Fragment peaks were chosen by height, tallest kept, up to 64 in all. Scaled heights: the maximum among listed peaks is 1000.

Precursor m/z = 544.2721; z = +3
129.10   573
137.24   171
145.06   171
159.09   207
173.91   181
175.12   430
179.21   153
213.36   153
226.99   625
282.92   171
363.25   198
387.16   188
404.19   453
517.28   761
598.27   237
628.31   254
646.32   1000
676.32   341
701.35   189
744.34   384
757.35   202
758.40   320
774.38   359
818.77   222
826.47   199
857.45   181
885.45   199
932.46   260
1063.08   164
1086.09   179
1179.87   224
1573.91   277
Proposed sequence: [Carbamyl]-TNEKVELQELNDR (prob. 85%)
Calculated mass: 1629.7958 Da
Error: -0.8 ppm
Bond coverage: 7 of 12
Residues the ladder does not order: N2-E6, N11-D12
Fragment ions:
646.32 y5
517.28 y4
404.19 y3
175.12 y1
744.34 b6
774.38 y6
628.31 y5-18
598.27 b5-17
757.35 y6-17
387.16 y3-17
857.45 b7
145.06 b1

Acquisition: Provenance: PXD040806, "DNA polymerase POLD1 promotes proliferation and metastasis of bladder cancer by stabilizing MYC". The material is from Homo sapiens. The sample: strain: HEK 293T; material: cells; extract: anti-Flag immunoprecipitate. Digestion enzyme: trypsin. Spectra were recorded on Orbitrap Exploris 480 using HCD fragmentation.